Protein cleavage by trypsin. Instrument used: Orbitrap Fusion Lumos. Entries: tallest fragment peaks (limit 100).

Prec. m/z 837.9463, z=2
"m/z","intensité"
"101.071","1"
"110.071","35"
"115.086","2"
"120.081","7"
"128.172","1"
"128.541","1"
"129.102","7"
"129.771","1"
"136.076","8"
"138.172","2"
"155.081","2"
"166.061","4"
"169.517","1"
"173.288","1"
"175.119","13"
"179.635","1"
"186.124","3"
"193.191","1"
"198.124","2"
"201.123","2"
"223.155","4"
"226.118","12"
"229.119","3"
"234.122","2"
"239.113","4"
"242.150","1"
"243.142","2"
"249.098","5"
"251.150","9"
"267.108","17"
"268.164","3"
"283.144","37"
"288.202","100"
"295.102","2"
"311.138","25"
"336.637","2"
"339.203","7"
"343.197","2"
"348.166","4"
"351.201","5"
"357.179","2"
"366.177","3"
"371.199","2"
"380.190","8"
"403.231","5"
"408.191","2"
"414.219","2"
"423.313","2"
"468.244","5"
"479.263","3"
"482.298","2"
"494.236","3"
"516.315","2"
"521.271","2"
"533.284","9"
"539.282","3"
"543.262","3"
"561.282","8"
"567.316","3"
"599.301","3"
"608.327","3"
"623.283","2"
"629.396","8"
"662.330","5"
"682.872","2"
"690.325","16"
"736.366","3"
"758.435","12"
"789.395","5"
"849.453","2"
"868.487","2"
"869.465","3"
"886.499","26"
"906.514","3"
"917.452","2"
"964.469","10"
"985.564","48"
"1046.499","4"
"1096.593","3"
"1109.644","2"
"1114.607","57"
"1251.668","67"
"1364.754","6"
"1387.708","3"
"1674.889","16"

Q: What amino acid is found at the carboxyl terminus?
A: It is arginine (R).

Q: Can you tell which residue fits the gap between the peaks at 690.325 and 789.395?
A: The gap is 99.070, which matches valine (V), residue mass 99.068.

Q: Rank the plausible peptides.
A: FYIHEVQELIDIR
Conf.: 0.99
Other candidates: none

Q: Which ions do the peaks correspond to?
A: y2 (288.20), y10 (1251.67), y9 (1114.61), y8 (985.56), a2 (283.14), immonium H (110.07), y7 (886.50), b2 (311.14), internal HE (267.11), p (1674.89), b5 (690.33), y1 (175.12), y6 (758.44), internal IH (251.15), a4 (533.28), immonium Y (136.08), y5 (629.40), internal IHE (380.19), b4 (561.28), immonium F (120.08), y11 (1364.75), internal HE-18 (249.10), b6 (789.40), y3 (403.23), a5 (662.33), b8 (1046.50), internal IH-28 (223.16), internal HEV-18 (348.17), internal HE-28 (239.11), internal IHEV (479.26), y7-17 (869.47), y9-18 (1096.59), internal HEVQ (494.24), internal HEV (366.18), internal EV (229.12), y11(2+) (682.87), internal EV-28 (201.12), b7 (917.45), y7-18 (868.49), y4 (516.32), internal EVQ (357.18), immonium Q (101.07)

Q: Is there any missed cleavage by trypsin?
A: It has none.

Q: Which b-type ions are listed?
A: b2, b4, b5, b6, b7 and b8.

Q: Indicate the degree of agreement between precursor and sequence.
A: Theoretical m/z 837.9461; mass error +0.2 ppm.